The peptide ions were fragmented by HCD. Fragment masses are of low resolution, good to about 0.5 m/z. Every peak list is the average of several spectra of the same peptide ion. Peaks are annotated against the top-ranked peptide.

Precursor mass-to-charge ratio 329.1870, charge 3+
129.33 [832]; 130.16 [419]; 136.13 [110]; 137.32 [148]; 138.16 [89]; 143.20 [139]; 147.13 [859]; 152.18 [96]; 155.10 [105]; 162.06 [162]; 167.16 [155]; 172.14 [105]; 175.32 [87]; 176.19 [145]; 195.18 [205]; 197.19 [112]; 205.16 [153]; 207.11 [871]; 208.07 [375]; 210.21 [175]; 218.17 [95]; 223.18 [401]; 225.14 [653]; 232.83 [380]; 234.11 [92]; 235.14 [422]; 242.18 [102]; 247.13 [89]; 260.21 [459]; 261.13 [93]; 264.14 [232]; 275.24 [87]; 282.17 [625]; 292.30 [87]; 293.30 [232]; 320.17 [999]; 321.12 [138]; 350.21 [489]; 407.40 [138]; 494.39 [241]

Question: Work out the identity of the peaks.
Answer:
y1+ +K	147.13
y2+ +L	260.21
y3+ +F	407.40
y4+ +S	494.39
b2+ +SH	225.14
b3+ +G	282.17
y2-H2O+	242.18
b2-H2O+	207.11
b3-H2O+	264.14
a2+	197.19

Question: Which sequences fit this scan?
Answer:
  SHGPLSFLK - confident, 99%

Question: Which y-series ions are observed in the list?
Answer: y1, y2, y3 and y4.

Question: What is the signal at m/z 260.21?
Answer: The m/z 260.21 peak is y2+, meaning the last 2 residues (LK), charge 1+.